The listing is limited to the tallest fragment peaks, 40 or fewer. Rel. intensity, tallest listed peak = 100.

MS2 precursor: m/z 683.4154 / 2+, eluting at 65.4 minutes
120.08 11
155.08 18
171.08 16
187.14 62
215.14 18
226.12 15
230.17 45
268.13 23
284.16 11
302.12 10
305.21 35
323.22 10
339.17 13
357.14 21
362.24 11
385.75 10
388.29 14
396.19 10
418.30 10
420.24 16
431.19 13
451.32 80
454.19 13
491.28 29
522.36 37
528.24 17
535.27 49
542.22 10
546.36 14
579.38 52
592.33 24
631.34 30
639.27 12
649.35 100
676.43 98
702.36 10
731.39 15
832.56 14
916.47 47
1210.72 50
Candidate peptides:
* (tmtpro)-DDPVLAK(tmtpro) (prob. 0.98)
Elemental formula: C49[13C]14H106N10[15N]4O18
Mass error: +0.1 ppm
Bonds covered: 5 of 6
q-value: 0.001
Source protein: Ribosomal oxygenase 2 (Riox2, Q8CD15)
Observed mass: 1364.816 Da
Residues the ladder does not order: P3-V4
Matched peaks:
120.08 11 ?
155.08 18 ?
171.08 16 ?
187.14 62 ?
215.14 18 ?
226.12 15 ?
230.17 45 ?
268.13 23 ?
284.16 11 ?
302.12 10 ?
305.21 35 cleaved tag
323.22 10 ?
339.17 13 ?
357.14 21 ?
362.24 11 ?
385.75 10 ?
388.29 14 ?
396.19 10 ?
418.30 10 ?
420.24 16 b1
431.19 13 ?
451.32 80 y1
454.19 13 ?
491.28 29 ?
522.36 37 y2
528.24 17 ?
535.27 49 b2
542.22 10 ?
546.36 14 ?
579.38 52 ?
592.33 24 ?
631.34 30 ?
639.27 12 ?
649.35 100 ?
676.43 98 ?
702.36 10 ?
731.39 15 b4
832.56 14 ?
916.47 47 ?
1210.72 50 ?

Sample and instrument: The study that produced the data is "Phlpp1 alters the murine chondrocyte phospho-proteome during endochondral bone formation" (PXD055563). This sample is of Mus musculus origin. Sample details: material: chondrocytes; extract: total protein (unenriched); fraction: 10. Digestion of the proteins employed trypsin. Data acquired on Orbitrap Fusion Lumos.